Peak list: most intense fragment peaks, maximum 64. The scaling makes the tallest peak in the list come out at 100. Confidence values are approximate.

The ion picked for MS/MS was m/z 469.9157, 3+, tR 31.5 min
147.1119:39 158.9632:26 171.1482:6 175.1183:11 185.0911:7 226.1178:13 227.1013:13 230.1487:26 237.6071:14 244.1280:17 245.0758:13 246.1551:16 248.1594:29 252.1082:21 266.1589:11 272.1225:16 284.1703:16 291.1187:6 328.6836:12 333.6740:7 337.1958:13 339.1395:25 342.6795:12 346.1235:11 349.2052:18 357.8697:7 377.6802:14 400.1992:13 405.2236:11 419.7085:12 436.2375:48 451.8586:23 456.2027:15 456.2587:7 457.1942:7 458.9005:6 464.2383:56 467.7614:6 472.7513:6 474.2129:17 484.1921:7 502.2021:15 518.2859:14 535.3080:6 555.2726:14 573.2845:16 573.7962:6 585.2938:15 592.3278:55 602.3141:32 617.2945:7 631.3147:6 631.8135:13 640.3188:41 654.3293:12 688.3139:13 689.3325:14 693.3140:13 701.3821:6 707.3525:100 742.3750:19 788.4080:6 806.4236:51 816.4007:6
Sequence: KDETKVDGVSTTK [99%]
Mods: none
Calculated monoisotopic mass: 1406.7253 Da
Intensity explained: 60%
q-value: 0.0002
Protein: Eukaryotic translation initiation factor 4B (Eif4b, Q5RKG9)
Position in protein: 525-537
Precursor neutral mass: 1406.725 Da
Residues the ladder does not order: none
Peak labels: {"y1": 147.11, "y2": 248.16, "y3": 349.21, "y4": 436.24, "y5": 535.31, "y6": 592.33, "y7": 707.35, "y8": 806.42, "y9(2+)": 467.76, "y10(2+)": 518.29, "y12(2+)": 640.32, "b2": 244.13, "b4": 474.21, "b5": 602.31, "b6": 701.38, "b7": 816.40, "b12(2+)": 631.31, "y2-H2O": 230.15, "y8-H2O": 788.41, "y11-H2O(2+)": 573.80, "b2-H2O": 226.12, "b2-NH3": 227.10, "b4-H2O": 456.20, "b4-NH3": 457.19, "b6-NH3(2+)": 342.68, "parent-NH3(3+)": 464.24, "internal DE": 245.08, "internal VDG": 272.12, "internal DET": 346.12}

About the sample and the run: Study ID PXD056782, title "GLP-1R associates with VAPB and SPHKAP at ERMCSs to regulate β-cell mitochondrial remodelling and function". Sampled organism(s): Rattus norvegicus. Sample conditions: material: beta cell line (insulinoma cells); extract: anti-FLAG co-immunoprecipitate, on-bead tryptic digest. Enzymatic digestion was performed using trypsin. Tandem mass spectra were obtained on Q Exactive by means of HCD fragmentation.